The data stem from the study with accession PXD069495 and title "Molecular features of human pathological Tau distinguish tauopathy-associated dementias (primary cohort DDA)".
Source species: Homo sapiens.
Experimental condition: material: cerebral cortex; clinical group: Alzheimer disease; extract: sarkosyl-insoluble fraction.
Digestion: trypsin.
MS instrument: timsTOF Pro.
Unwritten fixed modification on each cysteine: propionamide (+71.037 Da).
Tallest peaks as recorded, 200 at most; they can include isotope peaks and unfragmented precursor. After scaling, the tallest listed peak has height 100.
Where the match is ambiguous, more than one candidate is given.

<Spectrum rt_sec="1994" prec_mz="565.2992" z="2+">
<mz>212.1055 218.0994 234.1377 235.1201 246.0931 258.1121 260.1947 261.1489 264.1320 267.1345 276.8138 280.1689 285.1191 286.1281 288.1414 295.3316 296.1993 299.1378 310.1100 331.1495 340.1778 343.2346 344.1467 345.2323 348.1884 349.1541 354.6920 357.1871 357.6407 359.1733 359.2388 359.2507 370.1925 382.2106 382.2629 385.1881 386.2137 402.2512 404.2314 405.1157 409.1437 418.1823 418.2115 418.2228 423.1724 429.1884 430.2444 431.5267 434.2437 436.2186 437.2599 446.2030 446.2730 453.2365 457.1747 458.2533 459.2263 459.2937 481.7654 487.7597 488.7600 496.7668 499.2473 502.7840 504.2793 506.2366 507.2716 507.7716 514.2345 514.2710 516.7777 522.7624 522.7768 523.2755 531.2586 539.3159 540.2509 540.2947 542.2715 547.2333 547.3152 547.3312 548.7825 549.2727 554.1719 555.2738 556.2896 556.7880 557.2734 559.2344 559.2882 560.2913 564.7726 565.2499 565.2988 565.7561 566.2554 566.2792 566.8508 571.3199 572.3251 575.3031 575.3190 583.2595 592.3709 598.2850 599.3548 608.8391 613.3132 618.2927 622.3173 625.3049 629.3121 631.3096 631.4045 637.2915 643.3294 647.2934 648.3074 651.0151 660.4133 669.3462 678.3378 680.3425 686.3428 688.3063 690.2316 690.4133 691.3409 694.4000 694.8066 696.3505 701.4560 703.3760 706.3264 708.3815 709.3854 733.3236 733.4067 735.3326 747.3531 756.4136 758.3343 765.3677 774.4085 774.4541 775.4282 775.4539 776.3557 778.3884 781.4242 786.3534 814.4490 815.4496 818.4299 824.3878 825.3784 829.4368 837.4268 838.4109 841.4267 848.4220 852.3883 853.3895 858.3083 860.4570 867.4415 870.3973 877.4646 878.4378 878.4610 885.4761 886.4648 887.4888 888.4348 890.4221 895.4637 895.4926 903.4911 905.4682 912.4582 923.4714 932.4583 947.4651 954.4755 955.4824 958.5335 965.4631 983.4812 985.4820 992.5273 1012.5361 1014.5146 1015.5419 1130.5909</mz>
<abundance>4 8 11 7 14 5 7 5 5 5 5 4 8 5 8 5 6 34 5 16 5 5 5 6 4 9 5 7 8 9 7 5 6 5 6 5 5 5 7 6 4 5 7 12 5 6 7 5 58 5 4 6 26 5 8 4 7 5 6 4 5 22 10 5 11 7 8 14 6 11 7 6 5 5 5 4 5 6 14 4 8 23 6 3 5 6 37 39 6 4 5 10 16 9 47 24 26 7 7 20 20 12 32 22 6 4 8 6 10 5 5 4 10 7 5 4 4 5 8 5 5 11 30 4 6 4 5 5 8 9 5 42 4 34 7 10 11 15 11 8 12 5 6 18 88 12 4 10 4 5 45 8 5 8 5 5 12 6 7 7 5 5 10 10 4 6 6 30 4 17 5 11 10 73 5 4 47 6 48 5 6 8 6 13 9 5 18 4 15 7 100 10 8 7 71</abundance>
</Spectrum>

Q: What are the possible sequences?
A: HPNSFICLK (confident, 99%)

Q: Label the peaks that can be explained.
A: 235.1201 b2; 260.1947 y2; 299.1378 internal PNS; 331.1495 b3-H2O; 349.1541 internal NSF; 382.2106 y6-H2O++; 418.1823 b4-H2O; 434.2437 y3; 446.2030 internal PNSF; 487.7597 y8-H2O++; 496.7668 y8++; 547.3312 y4; 555.2738 a5; 556.2896 prec-H2O++; 556.7880 prec-NH3++; 559.2882 internal PNSFI; 565.2988 prec++; 583.2595 b5; 678.3378 b6-H2O; 694.4000 y5; 696.3505 b6; 781.4242 y6; 852.3883 b7-H2O; 853.3895 b7-H2O 13C; 870.3973 b7; 877.4646 y7-H2O; 878.4378 y7-NH3; 895.4637 y7; 955.4824 a8; 965.4631 b8-H2O; 983.4812 b8; 992.5273 y8

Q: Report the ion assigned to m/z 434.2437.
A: m/z 434.2437 is y3: the last 3 residues (CLK), charge 1+.

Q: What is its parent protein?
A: Mimecan (OGN, P20774), residues 282 to 290.